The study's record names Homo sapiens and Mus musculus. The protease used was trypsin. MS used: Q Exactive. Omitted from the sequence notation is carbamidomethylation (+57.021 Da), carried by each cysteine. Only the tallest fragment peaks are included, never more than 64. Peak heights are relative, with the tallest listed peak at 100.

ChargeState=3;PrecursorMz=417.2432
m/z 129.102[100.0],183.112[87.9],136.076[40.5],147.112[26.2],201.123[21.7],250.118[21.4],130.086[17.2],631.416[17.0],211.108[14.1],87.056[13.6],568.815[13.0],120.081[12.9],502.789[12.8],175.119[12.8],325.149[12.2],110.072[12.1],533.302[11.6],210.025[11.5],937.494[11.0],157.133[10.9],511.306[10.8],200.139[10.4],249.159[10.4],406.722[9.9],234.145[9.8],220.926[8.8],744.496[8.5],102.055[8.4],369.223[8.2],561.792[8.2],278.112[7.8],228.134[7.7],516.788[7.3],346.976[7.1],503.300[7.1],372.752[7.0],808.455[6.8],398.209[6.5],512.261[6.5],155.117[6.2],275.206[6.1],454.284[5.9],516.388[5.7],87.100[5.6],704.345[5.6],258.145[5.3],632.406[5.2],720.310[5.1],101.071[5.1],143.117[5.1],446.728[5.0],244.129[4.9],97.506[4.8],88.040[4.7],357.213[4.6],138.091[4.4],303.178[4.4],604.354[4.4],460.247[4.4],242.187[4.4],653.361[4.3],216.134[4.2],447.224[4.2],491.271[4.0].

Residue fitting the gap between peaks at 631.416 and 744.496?
For a gap of 113.080, the match is leucine or isoleucine (L/I), with residue mass 113.084.

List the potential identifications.
1. EVNYIDKIKK [99%]

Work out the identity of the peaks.
87.056	Imm-N
88.040	Imm-D
102.055	a1
129.102	y1-H2O
130.086	y1-NH3
136.076	Imm-Y
147.112	y1
201.123	a2
211.108	b2-H2O
275.206	y2
325.149	b3-H2O
357.213	internal-IDK
372.752	y6++
454.284	y7++
502.789	y8-NH3++
511.306	y8++
516.388	y4
631.416	y5
744.496	y6

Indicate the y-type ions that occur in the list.
y1, y2, y4, y5, y6, y7 and y8.

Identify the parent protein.
Quinone oxidoreductase (CRYZ, Q08257, Homo sapiens), residues 202 to 211.

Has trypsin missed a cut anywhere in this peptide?
2: after K7 and K9.